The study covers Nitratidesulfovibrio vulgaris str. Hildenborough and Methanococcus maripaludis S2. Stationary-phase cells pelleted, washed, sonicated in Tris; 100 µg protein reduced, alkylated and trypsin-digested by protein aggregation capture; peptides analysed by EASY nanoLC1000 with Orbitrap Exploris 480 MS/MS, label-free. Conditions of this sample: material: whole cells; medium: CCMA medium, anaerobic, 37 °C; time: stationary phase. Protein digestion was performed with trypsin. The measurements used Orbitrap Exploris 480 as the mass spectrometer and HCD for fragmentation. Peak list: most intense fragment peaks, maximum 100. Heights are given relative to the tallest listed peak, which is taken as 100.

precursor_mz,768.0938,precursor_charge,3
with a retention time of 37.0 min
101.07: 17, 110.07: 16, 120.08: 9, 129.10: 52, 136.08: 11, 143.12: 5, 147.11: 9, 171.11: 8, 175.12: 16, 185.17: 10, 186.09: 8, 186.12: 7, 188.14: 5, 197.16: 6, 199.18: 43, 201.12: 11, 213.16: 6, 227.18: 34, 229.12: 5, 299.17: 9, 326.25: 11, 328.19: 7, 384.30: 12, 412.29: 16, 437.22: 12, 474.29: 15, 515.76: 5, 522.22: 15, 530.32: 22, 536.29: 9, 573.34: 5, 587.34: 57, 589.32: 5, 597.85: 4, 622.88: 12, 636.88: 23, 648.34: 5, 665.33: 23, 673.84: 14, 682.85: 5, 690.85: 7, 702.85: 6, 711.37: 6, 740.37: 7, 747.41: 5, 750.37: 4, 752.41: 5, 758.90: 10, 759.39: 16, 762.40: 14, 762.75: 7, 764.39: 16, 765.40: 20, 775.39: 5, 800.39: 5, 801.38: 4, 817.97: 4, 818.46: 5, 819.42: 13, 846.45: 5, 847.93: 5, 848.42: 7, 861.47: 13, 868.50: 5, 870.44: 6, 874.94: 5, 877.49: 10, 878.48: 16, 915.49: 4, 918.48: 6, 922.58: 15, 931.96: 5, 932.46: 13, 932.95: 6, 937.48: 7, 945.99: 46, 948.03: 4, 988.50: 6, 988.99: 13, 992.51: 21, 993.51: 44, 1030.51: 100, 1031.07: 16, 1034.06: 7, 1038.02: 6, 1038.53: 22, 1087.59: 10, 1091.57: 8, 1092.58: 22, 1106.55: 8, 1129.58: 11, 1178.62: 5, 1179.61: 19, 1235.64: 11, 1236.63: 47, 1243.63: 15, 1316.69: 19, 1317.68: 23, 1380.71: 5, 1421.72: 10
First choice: KLGLPVGSGIHNVPSAWDWLR (99%)
Molecular formula: C107H164N30O27
Calculated mass: 2301.2382 Da
Precursor mass error: +9.3 ppm
Intensity explained: 32%
Bond coverage: 12 of 20
From protein: Tetrahydromethanopterin S-methyltransferase subunit H (mtrH, Q6LWY7)
Location: 218-238
Organism: Methanococcus maripaludis
Observed mass: 2301.260 Da
Order not shown by the fragments: L2-L4, P5-V6, S8-I10, P14-A16, W19-L20
Assignments: 110.07: imm(H) | 175.12: y1 | 384.30: a4 | 412.29: b4 | 474.29: y3 | 515.76: y8++ | 530.32: b11++ | 587.34: b12++ | 589.32: y4 | 636.88: b13++ | 690.85: y11++ | 775.39: y5 | 819.42: y14++ | 847.93: y15++ | 922.58: b10 | 937.48: y17-NH3++ | 945.99: y17++ | 1030.51: y8 | 1087.59: y20++ | 1129.58: y9 | 1243.63: y10 | 1380.71: y11